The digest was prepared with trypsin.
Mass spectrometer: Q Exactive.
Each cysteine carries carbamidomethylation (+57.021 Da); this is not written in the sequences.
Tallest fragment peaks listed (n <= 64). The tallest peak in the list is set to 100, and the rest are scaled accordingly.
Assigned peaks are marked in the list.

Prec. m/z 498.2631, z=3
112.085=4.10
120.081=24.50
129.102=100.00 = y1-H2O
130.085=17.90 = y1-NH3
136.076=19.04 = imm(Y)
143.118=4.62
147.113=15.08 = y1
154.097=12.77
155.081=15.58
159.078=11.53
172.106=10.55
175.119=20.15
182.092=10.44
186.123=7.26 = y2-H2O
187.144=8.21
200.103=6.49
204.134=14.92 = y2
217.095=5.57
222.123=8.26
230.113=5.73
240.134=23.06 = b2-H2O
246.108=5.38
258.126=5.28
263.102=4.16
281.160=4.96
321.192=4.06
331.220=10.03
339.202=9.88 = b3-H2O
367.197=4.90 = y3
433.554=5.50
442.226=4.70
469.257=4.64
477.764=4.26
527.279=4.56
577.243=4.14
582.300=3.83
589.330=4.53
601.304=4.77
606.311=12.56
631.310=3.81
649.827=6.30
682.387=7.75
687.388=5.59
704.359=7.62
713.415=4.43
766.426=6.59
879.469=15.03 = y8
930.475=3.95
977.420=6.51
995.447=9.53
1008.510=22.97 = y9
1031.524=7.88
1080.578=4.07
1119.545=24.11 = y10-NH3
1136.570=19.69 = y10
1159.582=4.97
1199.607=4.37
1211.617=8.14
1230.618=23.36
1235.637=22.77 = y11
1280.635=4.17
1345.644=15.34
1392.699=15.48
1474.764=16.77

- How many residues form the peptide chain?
  Length: 13 residues.

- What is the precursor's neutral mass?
  The value is 1491.767 Da, the product of (m/z − 1.00728) and 3.

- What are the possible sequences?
  EKVQEAGRDLYGK [99%]
Probable co-eluting peptide: FDAQTGADREVQR/3 at m/z 498.24, with y1 = 175.119 | b2 = 263.102 | y5 = 687.388 | y8 = 930.475 | y9 = 1031.524 | y10 = 1159.582 | y11 = 1230.618 | y12 = 1345.644